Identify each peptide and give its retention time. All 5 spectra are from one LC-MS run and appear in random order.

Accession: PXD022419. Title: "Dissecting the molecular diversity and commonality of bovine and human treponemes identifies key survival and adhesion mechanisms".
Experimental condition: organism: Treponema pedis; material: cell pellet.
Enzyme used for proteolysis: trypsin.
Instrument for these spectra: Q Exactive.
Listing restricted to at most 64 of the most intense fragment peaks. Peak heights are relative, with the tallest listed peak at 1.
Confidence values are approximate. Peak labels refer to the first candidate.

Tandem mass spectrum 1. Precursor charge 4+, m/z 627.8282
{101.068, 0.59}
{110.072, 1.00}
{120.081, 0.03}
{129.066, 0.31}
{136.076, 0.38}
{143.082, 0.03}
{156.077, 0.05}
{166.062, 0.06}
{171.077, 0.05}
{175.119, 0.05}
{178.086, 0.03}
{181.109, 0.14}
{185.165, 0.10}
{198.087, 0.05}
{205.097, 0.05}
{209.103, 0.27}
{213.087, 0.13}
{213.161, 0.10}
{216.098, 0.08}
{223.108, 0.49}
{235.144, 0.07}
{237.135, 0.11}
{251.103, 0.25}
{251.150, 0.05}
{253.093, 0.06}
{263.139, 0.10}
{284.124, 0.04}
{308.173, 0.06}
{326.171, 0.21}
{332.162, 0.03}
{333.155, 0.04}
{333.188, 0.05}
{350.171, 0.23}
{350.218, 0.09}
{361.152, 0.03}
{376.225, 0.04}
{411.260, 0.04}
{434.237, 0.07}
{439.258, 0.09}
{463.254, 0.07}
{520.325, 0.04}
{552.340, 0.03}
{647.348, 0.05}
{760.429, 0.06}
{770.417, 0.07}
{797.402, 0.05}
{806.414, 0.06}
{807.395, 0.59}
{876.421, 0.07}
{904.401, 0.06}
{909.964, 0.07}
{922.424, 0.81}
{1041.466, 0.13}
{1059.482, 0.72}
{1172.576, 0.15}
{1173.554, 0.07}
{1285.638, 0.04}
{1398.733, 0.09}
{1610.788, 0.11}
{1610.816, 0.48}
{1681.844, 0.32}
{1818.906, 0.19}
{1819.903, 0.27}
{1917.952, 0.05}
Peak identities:
175.119: y1
333.188: y3
434.237: y4
807.395: y8
922.424: y9
1059.482: y10
1172.576: y11
1285.638: y12
1398.733: y13
1610.816: y15
1681.844: y16
1818.906: y17
909.964: y17^2+
129.066: b2
216.098: b3
904.401: y9-H2O
1041.466: y10-H2O
797.402: y15-NH3^2+
198.087: b3-H2O
361.152: b4-H2O
181.109: int HA-CO
185.165: int VL-CO
209.103: int HA
213.087: int PD
213.161: int VL
223.108: int SY-CO
235.144: int YV-CO
237.135: int VH
251.103: int SY
251.150: int LH
253.093: int HN[Deamidated]
263.139: int YV
284.124: int APD
308.173: int VHA
326.171: int PDL
332.162: int SYV-H2O
350.171: int SYV
350.218: int LVH
376.225: int YVL
439.258: int PDLL
463.254: int SYVL
552.340: int PDLLL
110.072: immonium H
136.076: immonium Y
1819.903: y17 isotope
Rank 1: GASYVLVHAPDLLLHN[Deamidated]GSTQTGTR (99%)
Elution time: 51.8 minutes

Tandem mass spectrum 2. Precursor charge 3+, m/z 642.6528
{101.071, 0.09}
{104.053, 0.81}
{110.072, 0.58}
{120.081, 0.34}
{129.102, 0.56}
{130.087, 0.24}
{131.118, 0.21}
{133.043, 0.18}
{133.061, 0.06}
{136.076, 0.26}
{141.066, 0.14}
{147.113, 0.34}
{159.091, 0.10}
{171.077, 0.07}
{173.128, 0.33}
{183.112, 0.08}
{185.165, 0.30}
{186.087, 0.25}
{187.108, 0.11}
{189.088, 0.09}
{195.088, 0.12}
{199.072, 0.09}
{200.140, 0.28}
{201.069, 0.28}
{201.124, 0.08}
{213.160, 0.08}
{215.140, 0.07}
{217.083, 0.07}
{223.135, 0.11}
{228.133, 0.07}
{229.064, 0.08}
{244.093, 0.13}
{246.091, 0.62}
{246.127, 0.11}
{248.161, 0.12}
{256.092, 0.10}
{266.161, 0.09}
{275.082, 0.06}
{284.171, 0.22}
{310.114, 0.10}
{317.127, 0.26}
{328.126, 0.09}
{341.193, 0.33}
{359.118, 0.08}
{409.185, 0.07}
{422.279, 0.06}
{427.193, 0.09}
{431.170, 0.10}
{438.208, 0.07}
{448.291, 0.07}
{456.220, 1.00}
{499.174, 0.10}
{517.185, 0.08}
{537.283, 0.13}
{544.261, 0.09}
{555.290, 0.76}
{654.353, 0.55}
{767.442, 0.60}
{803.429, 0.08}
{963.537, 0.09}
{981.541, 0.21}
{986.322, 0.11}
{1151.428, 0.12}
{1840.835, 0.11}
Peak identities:
147.113: y1
284.171: y2
341.193: y3
456.220: y4
555.290: y5
654.353: y6
767.442: y7
981.541: y9
246.091: b2
317.127: b3
431.170: b4
544.261: b5
129.102: y1-H2O
130.087: y1-NH3
266.161: y2-H2O
438.208: y4-H2O
963.537: y9-H2O
229.064: b2-NH3
185.165: int VL-CO
186.087: int NA
189.088: int TD-CO
195.088: int GH
199.072: int TD-H2O
200.140: int NI-CO
213.160: int VL
217.083: int TD
228.133: int NI
244.093: int DGA
310.114: int N[Deamidated]GH
359.118: int DGAD
409.185: int VN[Deamidated]GH
104.053: immonium M
110.072: immonium H
Rank 1: MNANIGTDGADVLVVN[Deamidated]GHK (99%)
Elution time: 43.0 minutes

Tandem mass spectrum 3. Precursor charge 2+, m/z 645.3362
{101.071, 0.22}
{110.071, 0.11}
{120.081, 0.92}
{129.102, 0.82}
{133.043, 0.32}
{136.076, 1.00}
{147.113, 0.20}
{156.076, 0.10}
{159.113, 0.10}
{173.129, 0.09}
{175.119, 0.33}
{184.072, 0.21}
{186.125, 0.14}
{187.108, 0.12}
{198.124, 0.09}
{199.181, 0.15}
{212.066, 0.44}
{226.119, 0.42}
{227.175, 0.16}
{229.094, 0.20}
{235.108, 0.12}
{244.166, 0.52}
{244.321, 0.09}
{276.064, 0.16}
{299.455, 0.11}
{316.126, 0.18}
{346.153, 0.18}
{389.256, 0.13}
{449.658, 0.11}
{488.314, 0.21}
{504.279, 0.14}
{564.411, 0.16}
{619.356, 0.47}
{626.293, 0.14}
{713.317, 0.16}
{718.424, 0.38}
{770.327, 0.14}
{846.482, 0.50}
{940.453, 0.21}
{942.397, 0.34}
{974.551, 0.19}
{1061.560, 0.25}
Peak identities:
175.119: y1
488.314: y4
619.356: y5
718.424: y6
846.482: y7
974.551: y8
1061.560: y9
229.094: b2
316.126: b3
212.066: b2-NH3
101.071: immonium Q
Rank 1: NNSQQVMSLLR (99%)
Elution time: 43.4 minutes

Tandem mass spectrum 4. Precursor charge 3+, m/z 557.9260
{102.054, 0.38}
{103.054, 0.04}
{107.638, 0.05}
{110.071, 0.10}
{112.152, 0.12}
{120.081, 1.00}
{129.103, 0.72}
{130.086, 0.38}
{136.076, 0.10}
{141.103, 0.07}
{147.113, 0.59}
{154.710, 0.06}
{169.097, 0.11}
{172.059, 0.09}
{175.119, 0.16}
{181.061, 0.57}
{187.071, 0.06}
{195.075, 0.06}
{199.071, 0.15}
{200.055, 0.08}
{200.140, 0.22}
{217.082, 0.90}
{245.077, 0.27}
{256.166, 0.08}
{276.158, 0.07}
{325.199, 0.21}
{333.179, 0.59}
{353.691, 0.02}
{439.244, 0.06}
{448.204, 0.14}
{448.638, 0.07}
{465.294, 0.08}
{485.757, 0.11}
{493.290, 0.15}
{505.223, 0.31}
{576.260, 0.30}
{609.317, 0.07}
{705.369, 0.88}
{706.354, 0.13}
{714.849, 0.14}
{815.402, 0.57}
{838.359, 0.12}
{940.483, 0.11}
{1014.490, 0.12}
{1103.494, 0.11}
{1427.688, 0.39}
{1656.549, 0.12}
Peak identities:
147.113: y1
276.158: y2
333.179: y3
448.204: y4
505.223: y5
576.260: y6
838.359: y8
1103.494: y11
1427.688: y14
245.077: b2
129.103: y1-H2O
130.086: y1-NH3
217.082: a2
141.103: int PA-CO
169.097: int PA
187.071: int GE
325.199: int PAR
493.290: int PARPA
102.054: immonium E
120.081: immonium F
Rank 1: DEPARPAPDFAGN[Deamidated]GEK (99%)
Elution time: 30.0 minutes

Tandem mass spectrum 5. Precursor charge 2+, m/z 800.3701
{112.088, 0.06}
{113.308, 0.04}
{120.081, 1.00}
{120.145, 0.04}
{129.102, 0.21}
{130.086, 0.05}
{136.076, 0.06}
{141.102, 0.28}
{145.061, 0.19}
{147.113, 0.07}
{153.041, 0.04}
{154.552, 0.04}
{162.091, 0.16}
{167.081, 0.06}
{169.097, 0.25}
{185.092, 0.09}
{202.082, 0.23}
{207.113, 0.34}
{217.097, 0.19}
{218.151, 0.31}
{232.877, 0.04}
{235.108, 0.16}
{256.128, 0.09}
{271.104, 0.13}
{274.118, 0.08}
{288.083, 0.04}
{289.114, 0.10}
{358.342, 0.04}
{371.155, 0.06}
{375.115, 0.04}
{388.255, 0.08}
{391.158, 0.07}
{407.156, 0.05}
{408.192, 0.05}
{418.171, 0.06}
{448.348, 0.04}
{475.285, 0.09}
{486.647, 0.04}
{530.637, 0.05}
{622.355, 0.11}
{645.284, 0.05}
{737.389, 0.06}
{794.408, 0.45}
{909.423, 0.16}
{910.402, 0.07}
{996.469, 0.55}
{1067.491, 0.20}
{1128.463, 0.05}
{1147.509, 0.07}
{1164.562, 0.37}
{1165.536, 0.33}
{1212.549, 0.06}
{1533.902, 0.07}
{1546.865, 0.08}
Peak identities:
147.113: y1
218.151: y2
388.255: y4
475.285: y5
622.355: y6
737.389: y7
794.408: y8
909.423: y9
996.469: y10
1067.491: y11
1164.562: y12
235.108: b2
129.102: y1-H2O
130.086: y1-NH3
1147.509: y12-NH3
217.097: b2-H2O
274.118: b3-H2O
418.171: b5-H2O
207.113: a2
141.102: int PA-CO
145.061: int SG
167.081: int SP-H2O
169.097: int PA
185.092: int SP
202.082: int SGG
256.128: int SPA
288.083: int N[Deamidated]GD
289.114: int SGGS
371.155: int PASN[Deamidated]
375.115: int SN[Deamidated]GD
407.156: int GDFS
120.081: immonium F
Rank 1: FSGGSPASN[Deamidated]GDFSGIAK (99%)
Elution time: 40.4 minutes